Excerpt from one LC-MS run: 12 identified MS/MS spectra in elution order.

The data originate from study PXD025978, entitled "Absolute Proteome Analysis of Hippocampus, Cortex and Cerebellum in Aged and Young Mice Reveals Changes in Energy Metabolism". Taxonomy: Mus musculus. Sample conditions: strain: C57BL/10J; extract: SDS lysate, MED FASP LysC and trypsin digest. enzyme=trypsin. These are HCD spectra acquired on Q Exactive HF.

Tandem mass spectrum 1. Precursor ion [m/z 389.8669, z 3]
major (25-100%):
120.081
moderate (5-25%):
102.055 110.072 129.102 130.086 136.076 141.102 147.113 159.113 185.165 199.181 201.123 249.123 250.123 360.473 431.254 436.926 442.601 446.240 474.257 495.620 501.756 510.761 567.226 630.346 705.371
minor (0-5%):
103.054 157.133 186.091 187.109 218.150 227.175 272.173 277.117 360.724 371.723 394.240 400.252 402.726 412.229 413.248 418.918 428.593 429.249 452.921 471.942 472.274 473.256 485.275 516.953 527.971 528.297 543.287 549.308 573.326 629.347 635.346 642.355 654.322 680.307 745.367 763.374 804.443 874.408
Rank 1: FESVAREVCK [99%]
Mods: none
Calculated mass: 1166.5754 Da
Species: Mus musculus
Order not shown by the fragments: A5-V8
Peak labels: 120.08: F immonium; 147.11: y1; 446.24: y8++; 129.10: y1-H2O; 249.12: a2; 130.09: y1-NH3; 159.11: int. SV-CO; 501.76: y9-H2O++; 250.12: y2; 102.06: E immonium; 705.37: y6; 510.76: y9++; 187.11: int. SV; 277.12: b2; 402.73: y7++; 804.44: y7

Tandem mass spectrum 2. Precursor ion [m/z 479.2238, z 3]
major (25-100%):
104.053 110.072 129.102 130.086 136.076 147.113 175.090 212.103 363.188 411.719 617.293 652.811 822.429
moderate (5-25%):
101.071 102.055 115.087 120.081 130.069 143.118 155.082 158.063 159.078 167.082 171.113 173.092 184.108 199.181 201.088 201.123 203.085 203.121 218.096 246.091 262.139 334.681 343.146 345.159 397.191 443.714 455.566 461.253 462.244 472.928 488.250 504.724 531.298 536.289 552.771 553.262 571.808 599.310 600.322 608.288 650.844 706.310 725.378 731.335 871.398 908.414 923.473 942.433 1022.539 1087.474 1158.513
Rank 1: MAEELRPMDTDK [99%]
Mods: none
Calculated mass: 1434.6483 Da
Species: Mus musculus
Order not shown by the fragments: L5-R6, P7-D9
Peak labels: 104.05: M immonium; 147.11: y1; 652.81: y11++; 129.10: y1-H2O; 130.09: y1-NH3; 175.09: a2; 617.29: y10++; 363.19: y3; 203.09: b2; 488.25: y8++; 552.77: y9++; 706.31: y6; 262.14: y2; 102.06: E immonium; 201.09: int. AE; 173.09: y3-H2O++; 608.29: y10-H2O++

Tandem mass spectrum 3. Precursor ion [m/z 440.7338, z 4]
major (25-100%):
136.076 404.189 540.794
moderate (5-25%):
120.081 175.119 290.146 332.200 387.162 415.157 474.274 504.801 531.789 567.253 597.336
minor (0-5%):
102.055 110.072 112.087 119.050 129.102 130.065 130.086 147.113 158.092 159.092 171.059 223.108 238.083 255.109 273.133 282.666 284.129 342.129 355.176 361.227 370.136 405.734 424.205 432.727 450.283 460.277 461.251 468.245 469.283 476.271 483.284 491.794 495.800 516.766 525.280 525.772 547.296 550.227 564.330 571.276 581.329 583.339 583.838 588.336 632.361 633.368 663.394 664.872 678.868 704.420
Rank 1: EAIRRLPEDLYNDR [90%]
Mods: none
Calculated mass: 1758.9013 Da
Species: Mus musculus
Order not shown by the fragments: E1-E8
Peak labels: 540.79: b9++; 136.08: Y immonium; 404.19: y3; 531.79: b9-H2O++; 597.34: b10++; 175.12: y1; 567.25: y4; 387.16: y3-NH3; 290.15: y2; 474.27: b8-H2O++; 361.23: b6-H2O++; 588.34: b10-H2O++; 550.23: y4-NH3; 483.28: b8++; 342.13: int. PED; 102.06: a1; 112.09: R-NH3 immonium; 678.87: b11++; 284.13: y4++; 158.09: y1-NH3

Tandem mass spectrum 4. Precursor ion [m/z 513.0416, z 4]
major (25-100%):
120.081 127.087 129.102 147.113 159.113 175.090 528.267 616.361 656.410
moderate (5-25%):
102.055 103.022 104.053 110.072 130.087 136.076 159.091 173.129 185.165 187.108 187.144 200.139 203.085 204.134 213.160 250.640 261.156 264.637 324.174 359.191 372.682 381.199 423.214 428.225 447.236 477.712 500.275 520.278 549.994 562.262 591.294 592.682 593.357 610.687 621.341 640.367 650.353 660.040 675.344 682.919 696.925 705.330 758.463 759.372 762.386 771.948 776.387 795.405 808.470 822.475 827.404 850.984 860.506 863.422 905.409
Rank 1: AMAQLRVPQLGPRAPSATGK [90%]
Mods: none
Calculated mass: 2048.1313 Da
Species: Mus musculus
Order not shown by the fragments: L5-V7, P8-T18
Peak labels: 616.36: y18+++; 175.09: a2; 129.10: y1-H2O; 147.11: y1; 660.04: y19+++; 130.09: y1-NH3; 203.09: b2; 204.13: y2; 592.68: y17+++; 640.37: y13++; 187.11: y2-NH3; 549.99: y16+++; 104.05: M immonium; 359.19: y4-NH3
Another precursor seems to contribute: RHSFFSTIDWNK [z=3] - 261.16: y2; 381.20: b3; 447.24: y3; 528.27: b4; 562.26: y4; 675.34: y5; 863.42: b7

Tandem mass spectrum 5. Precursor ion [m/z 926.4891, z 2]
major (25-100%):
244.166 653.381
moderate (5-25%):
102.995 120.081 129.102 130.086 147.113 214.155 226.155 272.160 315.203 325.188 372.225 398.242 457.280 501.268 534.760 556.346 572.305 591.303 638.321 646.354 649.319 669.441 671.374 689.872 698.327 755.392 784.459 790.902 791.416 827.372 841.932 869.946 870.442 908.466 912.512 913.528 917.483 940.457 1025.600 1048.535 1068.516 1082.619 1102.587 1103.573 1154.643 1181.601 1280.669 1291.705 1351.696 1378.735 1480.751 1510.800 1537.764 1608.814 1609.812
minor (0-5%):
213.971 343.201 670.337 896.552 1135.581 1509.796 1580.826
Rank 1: LGTAMSHEIQLVAEGAPK [99%]
Mods: none
Calculated mass: 1850.9560 Da
Order not shown by the fragments: G2-T3
Peak labels: 244.17: y2; 372.23: y4; 572.31: y6; 1154.64: y11; 827.37: b8; 1378.74: y13; 1025.60: y10; 1181.60: b11; 1280.67: b12; 1291.71: y12; 1609.81: b16 iso1; 1068.52: b10; 917.48: p-H2O++; 147.11: y1; 226.16: y2-H2O; 1608.81: b16; 129.10: y1-H2O; 940.46: b9; 912.51: y9; 501.27: y5; 646.35: y12++; 698.33: b7; 591.30: b11++; 315.20: y3; 689.87: y13++; 671.37: y7; 784.46: y8; 870.44: y17++ iso1; 1480.75: b14; 1351.70: b13; 325.19: b4-H2O; 272.16: b3; 755.39: y14++; 534.76: b10++; 130.09: y1-NH3; 869.95: y17++; 790.90: y15++; 1537.76: b15; 670.34: a7; 343.20: b4; 1580.83: y15

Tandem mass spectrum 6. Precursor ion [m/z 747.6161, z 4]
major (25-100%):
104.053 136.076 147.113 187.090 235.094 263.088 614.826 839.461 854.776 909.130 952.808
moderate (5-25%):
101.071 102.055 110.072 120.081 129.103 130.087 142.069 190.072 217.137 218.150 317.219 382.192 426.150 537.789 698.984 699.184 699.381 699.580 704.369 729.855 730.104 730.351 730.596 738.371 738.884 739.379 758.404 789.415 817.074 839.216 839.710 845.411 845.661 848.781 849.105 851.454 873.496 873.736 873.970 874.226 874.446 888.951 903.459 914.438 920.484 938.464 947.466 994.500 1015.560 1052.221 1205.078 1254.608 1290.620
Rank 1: MMYLTTRNAEFDRHEIQIYEEVAK [90%]
Mods: none
Calculated mass: 2986.4317 Da
Species: Mus musculus
Order not shown by the fragments: T5-E10, F11-Q17, Y19-E21
Peak labels: 909.13: y22+++; 235.09: a2; 104.05: M immonium; 952.81: y23+++; 147.11: y1; 136.08: Y immonium; 854.78: y21+++; 263.09: b2; 817.07: y20+++; 129.10: y1-H2O; 218.15: y2; 110.07: H immonium; 130.09: y1-NH3; 120.08: F immonium; 537.79: y9-H2O++; 738.37: y6; 426.15: b3; 851.45: y7; 888.95: y14++; 317.22: y3; 101.07: Q immonium; 102.06: E immonium

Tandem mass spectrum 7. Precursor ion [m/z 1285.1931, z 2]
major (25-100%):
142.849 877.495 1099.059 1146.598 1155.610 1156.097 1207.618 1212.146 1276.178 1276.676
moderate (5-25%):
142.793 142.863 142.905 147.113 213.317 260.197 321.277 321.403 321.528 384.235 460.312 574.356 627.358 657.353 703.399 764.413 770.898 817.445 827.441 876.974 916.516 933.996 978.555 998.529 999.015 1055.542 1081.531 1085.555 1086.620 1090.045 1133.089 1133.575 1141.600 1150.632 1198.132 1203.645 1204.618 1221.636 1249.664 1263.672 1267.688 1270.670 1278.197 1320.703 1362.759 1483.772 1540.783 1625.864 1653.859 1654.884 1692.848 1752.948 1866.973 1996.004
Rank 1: NLRVGSHITGGDIYGIVNENSLIK [99%]
Mods: none
Calculated mass: 2568.3660 Da
Species: Mus musculus
Order not shown by the fragments: N1-R3, V4-S6, G10-D12
Peak labels: 1276.68: p-NH3++; 1207.62: b12; 1212.15: b23++; 1155.61: b22++; 1146.60: b22-H2O++; 1099.06: b21++; 1276.18: p-H2O++; 877.50: b8; 817.45: y7; 916.52: y8; 1090.05: b21-H2O++; 1362.76: y12; 1752.95: b17; 574.36: y5; 1653.86: b16; 1483.77: b14; 1320.70: b13; 1086.62: y10; 827.44: b16++; 460.31: y4; 1055.54: b20++; 770.90: b15++; 978.56: b9; 876.97: b17++; 998.53: b19++; 1692.85: y16; 1249.66: y11; 1203.65: b23-NH3++; 764.41: b7; 384.24: b3; 703.40: y6; 1996.00: b19; 260.20: y2; 147.11: y1; 1866.97: b18; 627.36: b6; 1540.78: b15; 934.00: b18++

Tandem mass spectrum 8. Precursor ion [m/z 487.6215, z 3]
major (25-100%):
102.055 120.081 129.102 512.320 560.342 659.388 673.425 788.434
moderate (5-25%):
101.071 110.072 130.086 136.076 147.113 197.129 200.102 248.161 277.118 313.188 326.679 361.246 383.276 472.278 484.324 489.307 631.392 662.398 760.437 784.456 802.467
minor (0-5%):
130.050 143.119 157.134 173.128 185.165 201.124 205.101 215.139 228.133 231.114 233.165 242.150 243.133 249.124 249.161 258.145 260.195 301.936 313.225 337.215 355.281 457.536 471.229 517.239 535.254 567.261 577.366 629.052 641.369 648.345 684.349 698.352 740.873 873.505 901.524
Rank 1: RLLEFELAQLTK [99%]
Mods: none
Calculated mass: 1459.8399 Da
Species: Mus musculus
Order not shown by the fragments: R1-L3
Peak labels: 120.08: F immonium; 512.32: b4; 788.43: b6; 102.06: E immonium; 560.34: y5; 659.39: b5; 673.43: y6; 129.10: y1-H2O; 147.11: y1; 130.09: y1-NH3; 383.28: b3; 248.16: y2; 200.10: int. AQ; 361.25: y3; 101.07: Q immonium; 760.44: a6; 472.28: y4-NH3; 802.47: y7; 631.39: a5; 277.12: int. EF; 484.32: a4; 784.46: y7-H2O; 313.19: int. LAQ; 489.31: y4; 197.13: int. LT-H2O; 249.12: int. EF-CO; 215.14: int. LT; 355.28: a3; 901.52: b7; 242.15: int. QL; 337.22: y6++; 243.13: int. LE

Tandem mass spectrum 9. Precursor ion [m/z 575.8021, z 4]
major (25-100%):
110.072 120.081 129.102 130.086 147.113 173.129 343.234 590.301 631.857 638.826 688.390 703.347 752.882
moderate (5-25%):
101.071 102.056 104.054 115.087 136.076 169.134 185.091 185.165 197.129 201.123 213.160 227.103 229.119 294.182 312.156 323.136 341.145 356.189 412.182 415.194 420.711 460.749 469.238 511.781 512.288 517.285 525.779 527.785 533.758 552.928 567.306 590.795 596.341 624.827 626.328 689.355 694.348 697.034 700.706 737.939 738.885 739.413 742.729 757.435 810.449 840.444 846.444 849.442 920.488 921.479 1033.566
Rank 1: KALPESAEEQPSLYEKAPQGK [90%]
Mods: none
Calculated mass: 2299.1696 Da
Species: Mus musculus
Order not shown by the fragments: K1-P11, E15-G20
Peak labels: 147.11: y1; 129.10: y1-H2O; 130.09: y1-NH3; 920.49: y8; 533.76: b10-NH3++; 739.41: y7-H2O; 136.08: Y immonium; 101.07: Q immonium; 590.80: b11++; 757.44: y7; 102.06: E immonium; 1033.57: y9; 517.29: y9++; 197.13: b4-NH3++; 460.75: y8++; 469.24: b9-H2O++

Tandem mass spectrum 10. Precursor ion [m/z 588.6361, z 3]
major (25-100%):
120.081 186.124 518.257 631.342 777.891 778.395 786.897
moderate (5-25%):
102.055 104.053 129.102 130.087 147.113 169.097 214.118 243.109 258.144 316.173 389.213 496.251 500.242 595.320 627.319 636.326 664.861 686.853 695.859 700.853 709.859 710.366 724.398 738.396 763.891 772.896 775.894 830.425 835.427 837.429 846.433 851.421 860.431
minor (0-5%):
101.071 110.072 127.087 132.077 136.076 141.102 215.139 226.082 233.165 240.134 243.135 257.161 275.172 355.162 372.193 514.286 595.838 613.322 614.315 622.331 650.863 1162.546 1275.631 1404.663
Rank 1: NVMNDAWRLFQLEK [90%]
Mods: none
Calculated mass: 1762.8825 Da
Species: Mus musculus
Order not shown by the fragments: N1-V2, N4-D5, A6-E13
Peak labels: 120.08: F immonium; 186.12: a2; 775.89: y12++; 710.37: y11++; 147.11: y1; 129.10: y1-H2O; 258.14: y2-H2O; 130.09: y1-NH3; 102.06: E immonium; 214.12: b2; 104.05: M immonium; 101.07: Q immonium; 595.84: y9++
Another precursor seems to contribute: EDLRVLMEREFPGFLENQK [z=4] - 275.17: y2; 389.21: y3; 518.26: y4; 631.34: y5; 835.43: y7

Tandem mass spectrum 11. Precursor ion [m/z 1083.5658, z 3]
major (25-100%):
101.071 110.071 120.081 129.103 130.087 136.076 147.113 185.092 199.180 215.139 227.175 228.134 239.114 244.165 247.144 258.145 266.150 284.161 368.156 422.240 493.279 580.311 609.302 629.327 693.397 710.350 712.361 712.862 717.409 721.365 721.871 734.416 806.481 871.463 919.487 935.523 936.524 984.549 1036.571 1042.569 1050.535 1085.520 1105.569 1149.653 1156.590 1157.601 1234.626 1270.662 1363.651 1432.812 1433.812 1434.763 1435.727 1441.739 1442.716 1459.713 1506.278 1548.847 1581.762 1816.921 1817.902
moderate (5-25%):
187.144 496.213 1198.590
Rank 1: IITSRGQDLGDTTTLEDPSVITEILSAFQK [99%]
Mods: none
Calculated mass: 3247.6824 Da
Species: Mus musculus
Order not shown by the fragments: T3-D8, G10-D11, T13-D17, P18-V20, F28-Q29
Peak labels: 1433.81: y13 iso1; 580.31: y5; 1036.57: y9; 120.08: F immonium; 1432.81: y13; 1149.65: y10; 693.40: y6; 147.11: y1; 199.18: a2; 871.46: b8; 984.55: b9; 247.14: y4++; 185.09: int. PS; 806.48: y7; 227.18: b2; 422.24: y3; 1157.60: b22++; 1156.59: b11; 721.87: b14-NH3++; 721.37: b14-H2O++; 129.10: y1-H2O; 215.14: int. IT; 1050.54: b20++; 284.16: int. PSV; 493.28: y4; 1441.74: b14-H2O; 936.52: y8 iso1; 130.09: y1-NH3; 258.15: y2-NH3; 1816.92: b17; 101.07: Q immonium; 266.15: int. PSV-H2O; 629.33: b12++; 935.52: y8; 1442.72: b14-NH3; 187.14: int. IT-CO

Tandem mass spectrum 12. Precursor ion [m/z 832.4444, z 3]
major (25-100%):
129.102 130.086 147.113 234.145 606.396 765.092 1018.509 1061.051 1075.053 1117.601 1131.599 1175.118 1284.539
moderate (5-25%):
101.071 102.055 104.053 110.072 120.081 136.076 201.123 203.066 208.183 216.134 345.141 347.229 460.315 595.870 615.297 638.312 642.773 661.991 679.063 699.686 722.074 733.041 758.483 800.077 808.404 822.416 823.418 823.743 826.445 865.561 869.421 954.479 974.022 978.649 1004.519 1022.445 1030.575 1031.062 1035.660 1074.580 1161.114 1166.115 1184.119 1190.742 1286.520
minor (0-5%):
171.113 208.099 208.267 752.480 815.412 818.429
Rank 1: SDEEYRELFDLALRGLQLLSK [90%]
Mods: none
Calculated mass: 2494.3068 Da
Species: Mus musculus
Order not shown by the fragments: S1-D2, E4-L8, F9-D10, L11-R14, G15-L16
Peak labels: 234.15: y2; 1131.60: b19++; 1075.05: b18++; 1018.51: b17++; 606.40: y11++; 147.11: y1; 1284.54: b10; 129.10: y1-H2O; 765.09: y19+++; 1175.12: b20++; 130.09: y1-NH3; 216.13: y2-H2O; 826.45: p-H2O+++; 347.23: y3; 120.08: F immonium; 954.48: b16++; 136.08: Y immonium; 101.07: Q immonium; 1166.12: b20-H2O++; 869.42: b14++; 102.06: E immonium; 642.77: b10++; 203.07: b2; 758.48: y7; 201.12: int. LS; 460.32: y4; 722.07: y18+++; 1022.45: b8; 171.11: int. GL